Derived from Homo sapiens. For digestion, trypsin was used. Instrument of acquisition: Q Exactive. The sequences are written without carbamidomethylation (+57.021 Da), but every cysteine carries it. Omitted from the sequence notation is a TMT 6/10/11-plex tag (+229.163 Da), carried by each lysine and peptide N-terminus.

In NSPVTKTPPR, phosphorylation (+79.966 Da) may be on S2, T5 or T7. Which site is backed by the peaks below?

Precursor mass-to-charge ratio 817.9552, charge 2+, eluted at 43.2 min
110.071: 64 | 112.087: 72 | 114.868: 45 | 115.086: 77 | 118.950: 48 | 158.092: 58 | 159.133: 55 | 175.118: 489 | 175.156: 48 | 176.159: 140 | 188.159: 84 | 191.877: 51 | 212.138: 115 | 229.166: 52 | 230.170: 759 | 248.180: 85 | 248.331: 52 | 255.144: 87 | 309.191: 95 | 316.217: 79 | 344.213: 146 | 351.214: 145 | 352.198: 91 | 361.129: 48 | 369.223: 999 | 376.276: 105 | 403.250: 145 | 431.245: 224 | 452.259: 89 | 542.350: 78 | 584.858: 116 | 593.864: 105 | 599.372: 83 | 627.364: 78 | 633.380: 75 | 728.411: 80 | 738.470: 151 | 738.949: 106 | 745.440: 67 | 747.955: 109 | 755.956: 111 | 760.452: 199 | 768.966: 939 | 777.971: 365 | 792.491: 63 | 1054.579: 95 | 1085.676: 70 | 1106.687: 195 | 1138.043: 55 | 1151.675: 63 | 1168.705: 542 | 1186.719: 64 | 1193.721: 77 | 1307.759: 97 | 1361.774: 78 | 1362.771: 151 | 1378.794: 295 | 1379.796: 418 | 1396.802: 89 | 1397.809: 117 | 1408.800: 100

ion(s): b5 at 728.411 and b6 at 1085.676 | fits: T7 | does not fit: T5. T7 fits b2 at 431.245, b4 at 627.364 and b5 at 728.411; the alternative, S2, fails to. The modification is assigned to T7: NSPVTKT[Phospho]PPR.

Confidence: 99%
Assigned peaks: {"112.087": "immonium R-17", "158.092": "y1-17", "175.118": "y1", "230.170": "tag ion", "255.144": "y2-17", "316.217": "a1", "344.213": "b1", "351.214": "y3-18", "352.198": "y3-17", "369.223": "y3", "403.250": "a2", "431.245": "b2", "452.259": "y4-98", "584.858": "b7-98^2", "599.372": "a4", "627.364": "b4", "633.380": "b8-98^2", "728.411": "b5", "768.966": "precursor-98^2", "1085.676": "b6", "1106.687": "y8-98", "1168.705": "b7-98", "1193.721": "y9-98"}